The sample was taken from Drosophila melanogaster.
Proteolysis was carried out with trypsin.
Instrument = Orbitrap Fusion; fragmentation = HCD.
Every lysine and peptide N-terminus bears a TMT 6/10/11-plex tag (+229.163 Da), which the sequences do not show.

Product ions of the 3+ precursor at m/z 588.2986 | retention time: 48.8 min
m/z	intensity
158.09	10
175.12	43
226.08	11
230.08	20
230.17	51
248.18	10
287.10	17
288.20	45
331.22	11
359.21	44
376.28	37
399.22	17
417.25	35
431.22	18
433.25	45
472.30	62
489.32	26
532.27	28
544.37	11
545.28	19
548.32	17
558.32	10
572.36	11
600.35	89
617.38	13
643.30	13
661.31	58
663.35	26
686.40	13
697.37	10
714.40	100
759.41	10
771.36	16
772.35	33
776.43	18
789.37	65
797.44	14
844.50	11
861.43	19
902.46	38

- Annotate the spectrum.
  {"y1-NH3": 158.09, "y1": 175.12, "whole tag": 230.17, "y2": 288.20, "a1": 331.22, "b1": 359.21, "y3": 417.25, "b2": 472.30, "y4": 532.27, "a3": 572.36, "b3": 600.35, "y5-H2O": 643.30, "y5": 661.31, "a4": 686.40, "b4-NH3": 697.37, "b4": 714.40, "y6-H2O": 771.36, "y6-NH3": 772.35, "y6": 789.37, "b5-CH4SO": 797.44, "b5": 861.43, "y7": 902.46}

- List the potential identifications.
  ELQNM[+15.9949]LQEDELR [near certain, 99%]

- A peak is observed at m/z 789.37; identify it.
  The peak at m/z 789.37 comes from y6, that is, the last 6 residues (QEDELR), charge 1+.

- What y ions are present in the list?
  y1, y2, y3, y4, y5, y6 and y7.